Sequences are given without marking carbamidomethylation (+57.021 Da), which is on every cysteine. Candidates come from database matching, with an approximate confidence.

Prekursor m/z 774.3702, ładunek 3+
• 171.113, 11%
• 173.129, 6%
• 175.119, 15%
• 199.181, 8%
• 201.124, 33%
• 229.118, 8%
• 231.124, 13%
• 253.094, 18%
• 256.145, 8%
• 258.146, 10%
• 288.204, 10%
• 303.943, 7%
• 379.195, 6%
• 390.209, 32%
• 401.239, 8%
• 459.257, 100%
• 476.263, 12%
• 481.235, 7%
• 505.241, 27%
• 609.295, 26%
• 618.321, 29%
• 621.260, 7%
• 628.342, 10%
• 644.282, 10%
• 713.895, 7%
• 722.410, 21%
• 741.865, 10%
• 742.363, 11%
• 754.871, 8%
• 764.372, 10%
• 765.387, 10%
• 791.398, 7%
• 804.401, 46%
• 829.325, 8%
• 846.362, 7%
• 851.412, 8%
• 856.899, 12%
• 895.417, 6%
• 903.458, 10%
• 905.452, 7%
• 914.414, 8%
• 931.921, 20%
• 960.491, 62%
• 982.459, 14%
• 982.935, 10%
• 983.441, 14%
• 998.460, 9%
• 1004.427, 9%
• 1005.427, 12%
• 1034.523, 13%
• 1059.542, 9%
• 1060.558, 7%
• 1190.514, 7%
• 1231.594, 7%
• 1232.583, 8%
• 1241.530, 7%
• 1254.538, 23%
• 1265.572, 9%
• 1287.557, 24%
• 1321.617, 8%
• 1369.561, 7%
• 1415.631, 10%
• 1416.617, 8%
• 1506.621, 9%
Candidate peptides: {"DIKHDPSLQPWSASYDPGSAK and a sodium ion in place of a proton (+21.982 Da), position not fixed by the fragments": "very likely, 90%"}
Precursor neutral mass: 2320.089 Da
Marked peaks:
mz,ion
201.124,a(2)
229.118,b(2)
459.257,y(5)
476.263,b(4)-H2O
609.295,b(5)
644.282,y(12)++
829.325,y(8)-NH3
846.362,y(8)
856.899,y(16)++
914.414,y(17)++
931.921,b(16)++
982.935,y(18)++
983.441,y(18)++ isotope
1004.427,y(10)
1034.523,b(9)
1190.514,y(11)
1287.557,y(12)
1415.631,y(13)

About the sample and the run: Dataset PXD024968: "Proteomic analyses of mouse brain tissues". The sample comes from Mus musculus. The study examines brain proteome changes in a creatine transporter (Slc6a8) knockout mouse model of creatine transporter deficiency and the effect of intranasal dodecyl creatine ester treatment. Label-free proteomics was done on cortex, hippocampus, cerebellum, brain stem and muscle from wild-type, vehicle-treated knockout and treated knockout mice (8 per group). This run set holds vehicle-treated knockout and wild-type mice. Digested with trypsin. Mass spectrometer Q Exactive HF, fragmentation HCD.